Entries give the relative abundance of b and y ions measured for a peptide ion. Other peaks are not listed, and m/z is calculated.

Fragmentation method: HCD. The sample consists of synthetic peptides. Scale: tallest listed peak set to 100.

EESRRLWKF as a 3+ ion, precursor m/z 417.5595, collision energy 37
166.086 100 y1
259.092 6 b2
294.181 7 y2
329.667 39 b5 2+
386.209 12 b6 2+
479.249 50 b7 2+
480.261 4 y3
496.793 11 y7 2+
502.226 7 b4
543.296 54 b8 2+
561.314 9 y8 2+
957.490 4 b7

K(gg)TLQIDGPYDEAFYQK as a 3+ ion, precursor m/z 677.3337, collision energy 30
147.113 20 y1
275.171 21 y2
293.171 5 b4 2+
344.193 16 b2
407.227 5 b6 2+
435.738 4 b7 2+
438.235 43 y3
457.277 24 b3
484.264 3 b8 2+
580.767 71 y9 2+
585.336 78 b4
609.277 19 y10 2+
623.309 2 b10 2+
656.340 54 y5
666.791 2 y11 2+
687.830 3 b11 2+
698.420 33 b5
723.333 5 y12 2+
785.383 41 y6
813.446 28 b6
870.468 51 b7
900.410 100 y7
1063.473 44 y8
1130.584 3 b9
1160.526 18 y9
1217.547 20 y10
1245.611 3 b10
1332.574 11 y11
1445.691 3 b12

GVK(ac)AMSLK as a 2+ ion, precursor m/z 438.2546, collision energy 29
147.113 17 y1
157.097 24 b2
260.197 5 y2
327.203 17 b3
347.229 18 y3
360.210 42 y6 2+
398.240 5 b4
409.744 9 y7 2+
478.269 23 y4
549.307 67 y5
719.412 100 y6

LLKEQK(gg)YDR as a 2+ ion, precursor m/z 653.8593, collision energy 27
175.119 22 y1
227.175 7 b2
453.209 6 y3
484.313 12 b4
540.775 100 y7 2+
597.317 39 y8 2+
695.347 14 y4
823.406 22 y5
854.509 8 b6
952.448 57 y6
1080.543 39 y7
1132.600 9 b8

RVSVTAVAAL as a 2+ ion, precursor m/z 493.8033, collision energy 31
132.102 29 y1
203.139 32 y2
274.176 3 y3
307.685 9 b6 2+
357.219 25 b7 2+
392.737 9 b8 2+
442.277 2 b4
543.325 7 b5
614.362 100 b6
713.430 91 b7
784.468 85 b8
855.505 31 b9